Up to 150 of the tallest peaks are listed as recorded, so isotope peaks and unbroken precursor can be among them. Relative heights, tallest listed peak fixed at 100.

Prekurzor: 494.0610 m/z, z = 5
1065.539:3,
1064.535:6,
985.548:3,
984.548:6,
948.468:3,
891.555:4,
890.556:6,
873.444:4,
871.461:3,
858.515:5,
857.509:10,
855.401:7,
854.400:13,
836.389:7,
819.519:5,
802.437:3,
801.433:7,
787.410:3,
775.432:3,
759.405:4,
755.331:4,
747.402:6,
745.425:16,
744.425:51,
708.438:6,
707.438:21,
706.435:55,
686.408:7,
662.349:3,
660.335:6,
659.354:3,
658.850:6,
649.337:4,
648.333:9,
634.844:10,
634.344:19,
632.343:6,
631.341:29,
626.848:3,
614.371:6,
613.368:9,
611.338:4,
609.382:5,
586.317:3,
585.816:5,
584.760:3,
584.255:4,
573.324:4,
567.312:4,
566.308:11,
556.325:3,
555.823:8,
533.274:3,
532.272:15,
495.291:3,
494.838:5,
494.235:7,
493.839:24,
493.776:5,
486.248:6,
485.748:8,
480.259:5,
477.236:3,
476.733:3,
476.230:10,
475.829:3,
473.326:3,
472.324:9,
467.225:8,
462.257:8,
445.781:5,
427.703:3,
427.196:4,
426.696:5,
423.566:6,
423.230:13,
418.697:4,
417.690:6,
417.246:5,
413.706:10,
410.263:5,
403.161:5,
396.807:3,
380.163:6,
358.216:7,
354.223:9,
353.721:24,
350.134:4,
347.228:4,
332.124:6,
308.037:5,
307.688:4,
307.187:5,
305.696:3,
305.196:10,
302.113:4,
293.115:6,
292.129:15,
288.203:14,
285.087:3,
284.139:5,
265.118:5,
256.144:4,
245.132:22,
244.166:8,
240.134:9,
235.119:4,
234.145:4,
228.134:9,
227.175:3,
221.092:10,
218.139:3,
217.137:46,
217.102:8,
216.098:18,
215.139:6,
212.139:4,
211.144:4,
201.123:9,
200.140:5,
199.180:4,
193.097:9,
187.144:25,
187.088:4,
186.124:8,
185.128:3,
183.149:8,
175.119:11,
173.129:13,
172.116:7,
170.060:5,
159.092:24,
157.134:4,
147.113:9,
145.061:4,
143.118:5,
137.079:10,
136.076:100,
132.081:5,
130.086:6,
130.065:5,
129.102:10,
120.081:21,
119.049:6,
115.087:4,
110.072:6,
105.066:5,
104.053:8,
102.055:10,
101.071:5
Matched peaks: {"102.055": "imm. E", "110.072": "imm. H", "136.076": "imm. Y", "137.079": "imm. Y isotope", "145.061": "b2", "175.119": "y1", "288.203": "y2", "292.129": "int(GYA)", "305.196": "y5++", "305.696": "y5++ isotope", "332.124": "int(YEG-H2O)", "350.134": "int(YEG)", "353.721": "y6++", "354.223": "y6++ isotope", "410.263": "y7++", "445.781": "y8++", "467.225": "b10-H2O++", "472.324": "y4", "473.326": "y4 isotope", "476.230": "b10++", "476.733": "b10++ isotope", "477.236": "b10++ 2nd isotope", "555.823": "y10++", "556.325": "y10++ isotope", "609.382": "y5", "611.338": "y11-H2O++", "706.435": "y6", "707.438": "y6 isotope", "708.438": "y6 2nd isotope", "755.331": "b8", "819.519": "y7", "836.389": "b9-H2O", "854.400": "b9", "855.401": "b9 isotope", "890.556": "y8", "891.555": "y8 isotope", "1064.535": "b11", "1065.539": "b11 isotope"}
Sequence: SGDGVTHTVPIYEGYALPHAILR
Confidence: firm
Other contenders: n/a
Modified residues: none
Chemical formula: C112H172N30O33
Theoretical neutral mass: 2465.2703 Da
Intensity explained: 33%
Observed mass: 2465.269 Da
Order taken from the database: S1-G2, D3-T8, Y12-E13, G14-Y15, A20-I21

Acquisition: The sample is from Homo sapiens. Recorded for this sample: material: bladder tissue; method: LC-MS/MS, Q Exactive HF. Peptide fragmentation: HCD.